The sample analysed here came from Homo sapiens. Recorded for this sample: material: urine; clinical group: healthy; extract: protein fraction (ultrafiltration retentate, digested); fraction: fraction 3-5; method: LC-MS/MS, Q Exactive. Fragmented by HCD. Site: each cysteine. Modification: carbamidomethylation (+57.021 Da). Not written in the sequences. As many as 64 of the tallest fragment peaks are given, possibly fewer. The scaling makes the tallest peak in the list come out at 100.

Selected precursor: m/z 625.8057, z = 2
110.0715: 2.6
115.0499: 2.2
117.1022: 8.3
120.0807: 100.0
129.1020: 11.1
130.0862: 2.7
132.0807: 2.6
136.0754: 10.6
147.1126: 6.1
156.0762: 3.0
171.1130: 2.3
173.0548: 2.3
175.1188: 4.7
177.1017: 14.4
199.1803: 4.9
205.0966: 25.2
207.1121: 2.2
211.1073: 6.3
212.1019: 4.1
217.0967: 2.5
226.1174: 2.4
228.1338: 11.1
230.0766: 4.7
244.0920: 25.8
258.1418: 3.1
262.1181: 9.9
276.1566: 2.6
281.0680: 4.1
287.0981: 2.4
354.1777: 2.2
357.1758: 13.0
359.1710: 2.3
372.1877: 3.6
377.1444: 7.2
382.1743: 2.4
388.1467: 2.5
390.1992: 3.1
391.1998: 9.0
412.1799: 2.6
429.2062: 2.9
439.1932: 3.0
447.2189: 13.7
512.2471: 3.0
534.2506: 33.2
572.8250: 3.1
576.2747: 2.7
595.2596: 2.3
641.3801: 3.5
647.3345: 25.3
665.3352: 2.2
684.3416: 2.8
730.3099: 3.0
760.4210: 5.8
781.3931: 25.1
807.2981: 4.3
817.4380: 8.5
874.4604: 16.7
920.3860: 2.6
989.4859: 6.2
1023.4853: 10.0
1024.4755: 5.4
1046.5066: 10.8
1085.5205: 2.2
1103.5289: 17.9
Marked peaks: 147.1126 -> y(1) | 276.1566 -> y(2) | 390.1992 -> y(3) | 447.2189 -> y(4) | 534.2506 -> y(5) | 647.3345 -> y(6) | 760.4210 -> y(7) | 817.4380 -> y(8) | 874.4604 -> y(9) | 989.4859 -> y(10) | 1046.5066 -> y(11) | 1103.5289 -> y(12) | 205.0966 -> b(2) | 262.1181 -> b(3) | 377.1444 -> b(4) | 129.1020 -> y(1)-H2O | 130.0862 -> y(1)-NH3 | 258.1418 -> y(2)-H2O | 372.1877 -> y(3)-H2O | 429.2062 -> y(4)-H2O | 1085.5205 -> y(12)-H2O | 177.1017 -> a(2) | 115.0499 -> int. GG | 171.1130 -> int. GL | 173.0548 -> int. GD | 228.1338 -> int. GGL | 230.0766 -> int. GGD | 244.0920 -> int. NE | 287.0981 -> int. GGDG | 388.1467 -> int. SGNE | 120.0807 -> imm. F
Call: FGGDGGLLSGNEK (0.99)
Calculated mass: 1249.5939 Da; Mass error: +2.4 ppm; Explained intensity: 70%; Backbone bonds with an ion: 12 of 12; Protein: Keratin, type I cytoskeletal 10 (KRT10, P13645); Protein positions: 135-147; Organism: Homo sapiens; Measured neutral mass: 1249.597 Da; Order not shown by the fragments: none